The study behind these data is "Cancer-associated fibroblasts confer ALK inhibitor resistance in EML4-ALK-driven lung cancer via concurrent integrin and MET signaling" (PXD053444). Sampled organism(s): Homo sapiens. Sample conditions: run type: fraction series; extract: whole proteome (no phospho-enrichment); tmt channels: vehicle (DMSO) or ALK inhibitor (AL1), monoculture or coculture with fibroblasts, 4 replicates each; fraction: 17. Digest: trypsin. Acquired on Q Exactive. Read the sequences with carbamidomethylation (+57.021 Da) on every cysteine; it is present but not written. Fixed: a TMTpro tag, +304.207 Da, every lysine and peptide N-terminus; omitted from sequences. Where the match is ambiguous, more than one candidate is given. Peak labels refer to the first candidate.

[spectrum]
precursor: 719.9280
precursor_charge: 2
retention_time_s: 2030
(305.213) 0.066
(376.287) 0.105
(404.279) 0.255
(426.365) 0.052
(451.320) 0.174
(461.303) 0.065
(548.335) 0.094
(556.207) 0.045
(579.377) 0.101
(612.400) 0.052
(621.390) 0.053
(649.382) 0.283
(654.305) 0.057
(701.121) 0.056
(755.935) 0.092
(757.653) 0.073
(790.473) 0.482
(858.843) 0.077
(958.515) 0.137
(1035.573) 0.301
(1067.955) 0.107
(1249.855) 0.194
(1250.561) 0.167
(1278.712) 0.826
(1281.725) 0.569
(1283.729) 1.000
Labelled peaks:
  451.320 y1 +K
  579.377 y3 +GA
  790.473 y5 +PN
  1035.573 y8 +GST
  404.279 b1 +V
  461.303 b2 +G
  548.335 b3 +S
  649.382 b4 +T
  376.287 a1
  621.390 a4
  305.213 tag ion
Rank 1: VGSTPNGAK
Estimated confidence: 99%
Molecular formula: C50[13C]14H109N13[15N]4O19
Error: -1.5 ppm
Explained intensity: 36%
Backbone bonds with an ion: 6 of 8
From protein: Signal transducing adapter molecule 2 (STAM2, O75886)
Protein positions: 36-44
Observed mass: 1437.841 Da
Residues whose order the peaks leave open: P5-N6, G7-A8